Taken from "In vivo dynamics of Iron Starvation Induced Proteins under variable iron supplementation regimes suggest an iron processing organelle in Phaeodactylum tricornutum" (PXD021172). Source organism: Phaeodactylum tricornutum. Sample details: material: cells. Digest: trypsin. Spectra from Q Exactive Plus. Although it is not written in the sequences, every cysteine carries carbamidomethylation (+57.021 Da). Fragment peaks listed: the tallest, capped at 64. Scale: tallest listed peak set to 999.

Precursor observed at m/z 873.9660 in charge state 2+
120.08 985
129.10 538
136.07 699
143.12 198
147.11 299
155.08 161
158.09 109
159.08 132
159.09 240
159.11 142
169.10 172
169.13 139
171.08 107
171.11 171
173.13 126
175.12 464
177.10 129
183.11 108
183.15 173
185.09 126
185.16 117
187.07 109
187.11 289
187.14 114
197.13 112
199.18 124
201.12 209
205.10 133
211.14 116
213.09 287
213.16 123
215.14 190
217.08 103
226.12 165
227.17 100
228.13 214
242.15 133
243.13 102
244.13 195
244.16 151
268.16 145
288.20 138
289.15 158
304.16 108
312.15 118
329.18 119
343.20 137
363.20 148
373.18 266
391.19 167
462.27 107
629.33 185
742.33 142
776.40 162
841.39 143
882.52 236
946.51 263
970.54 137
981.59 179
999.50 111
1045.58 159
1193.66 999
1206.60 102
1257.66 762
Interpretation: VSVGFPDVGINM(ox)INLR (prob. 0.99)
Mods: oxidation on M12; Explained intensity: 43%; Backbone bonds with an ion: 8 of 15; Protein match: SET domain-containing protein (PHATRDRAFT_42590, B7FNU8); Protein positions: 64-79; Organism: Phaeodactylum tricornutum; Order not fixed by the main ion series: V1-S2, V3-G4, P6-D7, G9-I10, N11-N14
Fragment ions:
  1193.66 y11-64
  120.08 Imm-F
  1257.66 y11
  175.12 y1
  187.11 b2
  946.51 y8
  244.13 int. SVG
  629.33 y11^2
  169.10 b2-18
  391.19 int. SVGF
  226.12 int. SVG-18
  776.40 y6
  1045.58 y9
  268.16 b3-18
  159.11 a2
  288.20 y2
  343.20 b4
  312.15 int. PDV
  158.09 y1-17
  304.16 int. VGF